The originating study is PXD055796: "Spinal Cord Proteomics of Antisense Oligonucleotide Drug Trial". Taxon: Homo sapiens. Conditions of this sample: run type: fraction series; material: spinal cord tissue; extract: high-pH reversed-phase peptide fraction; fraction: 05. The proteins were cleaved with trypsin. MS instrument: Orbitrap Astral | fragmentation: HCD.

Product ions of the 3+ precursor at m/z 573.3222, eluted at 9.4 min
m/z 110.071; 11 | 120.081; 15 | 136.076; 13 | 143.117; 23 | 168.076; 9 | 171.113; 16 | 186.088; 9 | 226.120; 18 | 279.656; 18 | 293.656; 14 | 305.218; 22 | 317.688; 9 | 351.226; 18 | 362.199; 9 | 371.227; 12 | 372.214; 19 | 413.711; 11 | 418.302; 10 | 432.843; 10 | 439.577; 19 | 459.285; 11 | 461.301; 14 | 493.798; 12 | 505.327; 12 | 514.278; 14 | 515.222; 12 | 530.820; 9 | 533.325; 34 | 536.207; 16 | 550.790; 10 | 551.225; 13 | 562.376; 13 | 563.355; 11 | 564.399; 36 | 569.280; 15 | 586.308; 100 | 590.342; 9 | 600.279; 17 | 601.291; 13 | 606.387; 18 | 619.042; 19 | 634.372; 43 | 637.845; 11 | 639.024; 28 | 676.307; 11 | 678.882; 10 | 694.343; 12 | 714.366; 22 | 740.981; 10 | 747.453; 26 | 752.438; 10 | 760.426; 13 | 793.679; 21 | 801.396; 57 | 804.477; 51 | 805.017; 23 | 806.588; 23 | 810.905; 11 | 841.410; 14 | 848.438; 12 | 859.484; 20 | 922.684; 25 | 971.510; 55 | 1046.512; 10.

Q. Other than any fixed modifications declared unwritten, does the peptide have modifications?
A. Yes, it is modified: a TMTpro tag on the N-terminus.

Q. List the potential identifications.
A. [+304.2071]-LDTIGISQPQWR - confident, 99%

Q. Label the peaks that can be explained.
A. 586.308 y(4), 293.656 y(4)^2+, 714.366 y(5), 801.396 y(6), 971.510 y(8), 362.199 y(9)^3+, 418.302 b(1), 533.325 b(2), 634.372 b(3), 747.453 b(4), 804.477 b(5), 569.280 y(4)-NH3, 505.327 a(2), 859.484 p^2+, 371.227 internal IGIS